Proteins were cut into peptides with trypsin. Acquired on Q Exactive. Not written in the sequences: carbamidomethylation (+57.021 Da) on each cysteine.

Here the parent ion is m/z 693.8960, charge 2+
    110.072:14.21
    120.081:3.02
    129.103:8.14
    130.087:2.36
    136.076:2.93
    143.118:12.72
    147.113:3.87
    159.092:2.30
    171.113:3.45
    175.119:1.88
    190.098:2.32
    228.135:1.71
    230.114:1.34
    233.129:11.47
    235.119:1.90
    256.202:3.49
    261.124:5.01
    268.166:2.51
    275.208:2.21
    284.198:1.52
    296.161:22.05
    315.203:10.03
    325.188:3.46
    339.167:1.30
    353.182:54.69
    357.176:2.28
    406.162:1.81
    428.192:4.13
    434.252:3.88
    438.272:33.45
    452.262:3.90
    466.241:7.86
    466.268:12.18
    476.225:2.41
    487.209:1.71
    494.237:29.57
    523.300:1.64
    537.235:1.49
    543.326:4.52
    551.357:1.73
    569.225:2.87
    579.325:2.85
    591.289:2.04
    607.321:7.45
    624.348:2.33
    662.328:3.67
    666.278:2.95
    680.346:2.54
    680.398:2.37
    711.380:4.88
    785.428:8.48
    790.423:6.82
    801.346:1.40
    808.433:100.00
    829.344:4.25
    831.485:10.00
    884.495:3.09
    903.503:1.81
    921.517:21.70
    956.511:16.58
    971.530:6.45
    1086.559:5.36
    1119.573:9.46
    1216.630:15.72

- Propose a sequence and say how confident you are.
  (pyro)-QALGIIPSTAHPAK
Confidence: probable
Runners-up: none in contention

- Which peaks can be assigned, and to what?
  147.11 [y1 +K], 315.20 [y3 +PA], 452.26 [y4 +H], 523.30 [y5 +A], 624.35 [y6 +T], 711.38 [y7 +S], 808.43 [y8 +P], 921.52 [y9 +I], 296.16 [b3 +(pyro)-QAL], 353.18 [b4 +G], 466.27 [b5 +I], 129.10 [y1-18], 130.09 [y1-17], 434.25 [y4-18], 607.32 [y6-17], 790.42 [y8-18], 903.50 [y9-18], 268.17 [a3], 325.19 [a4], 438.27 [a5], 235.12 [int HP], 284.20 [int LGI], 357.18 [int PSTA], 494.24 [int PSTAH], 591.29 [int PSTAHP], 110.07 [Imm-H]
Apparently also in the isolation window: AVPYFEEYIKK/2 at m/z 693.87, with 171.11 [b2], 275.21 [y2], 551.36 [y4], 680.40 [y5], 956.51 [y7], 1119.57 [y8], 1216.63 [y9]